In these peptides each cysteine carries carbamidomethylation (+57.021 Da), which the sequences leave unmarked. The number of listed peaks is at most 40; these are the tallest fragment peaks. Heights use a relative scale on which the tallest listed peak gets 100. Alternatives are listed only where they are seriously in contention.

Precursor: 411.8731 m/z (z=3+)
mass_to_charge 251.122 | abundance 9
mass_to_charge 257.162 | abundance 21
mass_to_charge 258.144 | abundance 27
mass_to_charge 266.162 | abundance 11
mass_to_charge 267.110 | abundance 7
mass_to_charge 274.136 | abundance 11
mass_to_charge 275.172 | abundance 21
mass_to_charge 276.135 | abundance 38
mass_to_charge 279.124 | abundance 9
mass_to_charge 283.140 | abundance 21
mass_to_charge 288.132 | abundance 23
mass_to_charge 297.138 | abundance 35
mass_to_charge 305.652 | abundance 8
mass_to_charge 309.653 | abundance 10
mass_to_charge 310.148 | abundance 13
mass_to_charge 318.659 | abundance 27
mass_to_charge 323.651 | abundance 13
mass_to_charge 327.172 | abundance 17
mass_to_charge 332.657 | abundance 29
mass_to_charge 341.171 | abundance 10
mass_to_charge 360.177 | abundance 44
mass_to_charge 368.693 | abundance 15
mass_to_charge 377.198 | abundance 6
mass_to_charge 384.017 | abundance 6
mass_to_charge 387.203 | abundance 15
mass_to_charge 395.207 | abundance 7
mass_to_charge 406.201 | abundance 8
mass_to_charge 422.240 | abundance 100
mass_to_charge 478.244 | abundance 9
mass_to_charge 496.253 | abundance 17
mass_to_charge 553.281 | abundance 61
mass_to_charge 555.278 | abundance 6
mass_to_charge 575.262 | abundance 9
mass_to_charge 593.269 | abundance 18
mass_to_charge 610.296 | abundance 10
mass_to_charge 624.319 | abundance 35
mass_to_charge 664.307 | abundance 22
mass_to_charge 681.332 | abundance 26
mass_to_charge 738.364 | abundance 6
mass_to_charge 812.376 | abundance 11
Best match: KHETNAMFQK (prob. 0.99)
Molecular formula: C53H84N16O16S; Intensity explained: 68%; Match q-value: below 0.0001; Source protein: Uncharacterized protein (MXAN_2455, Q1D9J7); Measured neutral mass: 1232.597 Da; Stretches of unproven order: K1-H2, Q9-K10
Assigned peaks:
m/z 257.162: y2-H2O
m/z 258.144: y2-NH3
m/z 266.162: b2
m/z 267.110: HE internal
m/z 275.172: y2
m/z 276.135: FQ internal
m/z 297.138: b5-NH3^2
m/z 305.652: b5^2
m/z 332.657: b6-NH3^2
m/z 341.171: b6^2
m/z 377.198: b3-H2O
m/z 395.207: b3
m/z 406.201: parent-NH3^3
m/z 422.240: y3
m/z 478.244: b4-H2O
m/z 496.253: b4
m/z 553.281: y4
m/z 593.269: b5-NH3
m/z 610.296: b5
m/z 624.319: y5
m/z 664.307: b6-NH3
m/z 681.332: b6
m/z 738.364: y6
m/z 812.376: b7

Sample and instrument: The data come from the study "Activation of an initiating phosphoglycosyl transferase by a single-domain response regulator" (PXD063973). This one is from Myxococcus xanthus DK 1622. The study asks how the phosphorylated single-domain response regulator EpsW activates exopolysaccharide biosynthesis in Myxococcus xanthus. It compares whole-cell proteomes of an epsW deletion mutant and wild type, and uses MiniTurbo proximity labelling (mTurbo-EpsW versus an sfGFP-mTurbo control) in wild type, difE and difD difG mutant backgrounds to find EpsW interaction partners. Sample details: strain: DK1622 background; material: cells. Protease used: trypsin. The peptide ions were fragmented by HCD; the mass spectrometer was Orbitrap Exploris 480.